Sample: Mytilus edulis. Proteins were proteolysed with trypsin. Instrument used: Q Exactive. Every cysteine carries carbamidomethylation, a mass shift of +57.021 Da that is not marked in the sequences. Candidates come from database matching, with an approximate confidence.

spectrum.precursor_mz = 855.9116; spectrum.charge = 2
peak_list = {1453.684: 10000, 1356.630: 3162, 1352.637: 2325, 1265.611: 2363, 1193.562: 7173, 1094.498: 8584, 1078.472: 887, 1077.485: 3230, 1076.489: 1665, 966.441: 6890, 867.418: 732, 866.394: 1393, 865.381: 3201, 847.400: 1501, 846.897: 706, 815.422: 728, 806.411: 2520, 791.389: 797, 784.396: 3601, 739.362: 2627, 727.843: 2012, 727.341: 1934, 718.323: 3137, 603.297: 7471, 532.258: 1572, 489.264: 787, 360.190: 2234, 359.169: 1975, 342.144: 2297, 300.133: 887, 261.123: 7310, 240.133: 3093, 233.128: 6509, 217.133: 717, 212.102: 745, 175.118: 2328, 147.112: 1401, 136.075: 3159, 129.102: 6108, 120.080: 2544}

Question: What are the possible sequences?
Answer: NPFSGLNNQSYDNIK
Assignment confidence: 99%
Other candidates: -

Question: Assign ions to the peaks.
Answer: 147.112 y1, 489.264 y4, 739.362 y6, 867.418 y7, 1265.611 y11, 1352.637 y12, 212.102 b2, 359.169 b3, 129.102 y1-H2O, 1077.485 y9-H2O, 1078.472 y9-NH3, 342.144 b3-NH3, 846.897 parent-H2O++, 847.400 parent-NH3++, 120.080 immonium F, 136.075 immonium Y

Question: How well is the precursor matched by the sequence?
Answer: From the calculated m/z, 855.9077, an error of +4.5 ppm follows.